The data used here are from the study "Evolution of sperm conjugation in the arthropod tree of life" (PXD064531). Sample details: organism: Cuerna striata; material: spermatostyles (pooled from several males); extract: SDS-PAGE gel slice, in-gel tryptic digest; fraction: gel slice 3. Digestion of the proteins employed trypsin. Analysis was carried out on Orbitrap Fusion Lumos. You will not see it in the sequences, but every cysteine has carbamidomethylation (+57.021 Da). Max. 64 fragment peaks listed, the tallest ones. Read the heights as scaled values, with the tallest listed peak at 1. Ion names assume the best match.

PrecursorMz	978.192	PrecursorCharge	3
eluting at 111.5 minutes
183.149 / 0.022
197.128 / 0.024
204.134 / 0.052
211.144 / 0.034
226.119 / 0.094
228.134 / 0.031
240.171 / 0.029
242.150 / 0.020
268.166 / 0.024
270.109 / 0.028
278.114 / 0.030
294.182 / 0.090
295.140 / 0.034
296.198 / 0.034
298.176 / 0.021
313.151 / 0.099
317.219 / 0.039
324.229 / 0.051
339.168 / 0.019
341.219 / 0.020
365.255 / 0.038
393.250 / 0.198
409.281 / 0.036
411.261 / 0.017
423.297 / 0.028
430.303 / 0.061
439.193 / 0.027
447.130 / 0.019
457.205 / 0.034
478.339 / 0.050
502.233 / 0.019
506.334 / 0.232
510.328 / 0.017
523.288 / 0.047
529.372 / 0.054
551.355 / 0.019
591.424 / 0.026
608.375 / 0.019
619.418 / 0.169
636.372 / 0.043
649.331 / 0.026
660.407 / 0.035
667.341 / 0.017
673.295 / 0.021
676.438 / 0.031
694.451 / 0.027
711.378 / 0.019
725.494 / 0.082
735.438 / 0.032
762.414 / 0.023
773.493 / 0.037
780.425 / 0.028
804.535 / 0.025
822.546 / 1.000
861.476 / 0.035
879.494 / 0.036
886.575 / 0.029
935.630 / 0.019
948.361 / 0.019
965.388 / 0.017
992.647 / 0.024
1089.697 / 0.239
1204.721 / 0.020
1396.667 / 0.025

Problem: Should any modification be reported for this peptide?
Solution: No, nothing to report.

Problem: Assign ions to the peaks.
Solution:
  204.134 y2 +GK
  317.219 y3 +I
  430.303 y4 +L
  529.372 y5 +V
  725.494 y7 +PV
  822.546 y8 +P
  935.630 y9 +I
  992.647 y10 +G
  1089.697 y11 +P
  1204.721 y12 +D
  457.205 b5
  667.341 b7 +PI
  780.425 b8 +L
  879.494 b9 +V
  439.193 b5-H2O
  649.331 b7-H2O
  762.414 b8-H2O
  861.476 b9-H2O
  183.149 internal PI-CO
  197.128 internal PV
  211.144 internal PI
  226.119 internal PQ
  228.134 internal VQ
  242.150 internal QL
  268.166 internal PGI
  270.109 internal DPG
  278.114 internal NY
  294.182 internal PPV
  295.140 internal SPQ-H2O
  296.198 internal PVV
  298.176 internal SPI
  313.151 internal SPQ
  324.229 internal PIL
  341.219 internal LVQ
  393.250 internal PPVV
  409.281 internal PVVL
  411.261 internal SPIL
  423.297 internal PILV
  447.130 internal NGCD
  506.334 internal PPVVL
  523.288 internal PQSPI
  551.355 internal PILVQ
  619.418 internal PPVVLI
  636.372 internal PQSPIL

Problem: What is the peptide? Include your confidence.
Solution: GSPQSPILVQLNYNGCDPGIPPVVLIGK
ID confidence: 0.99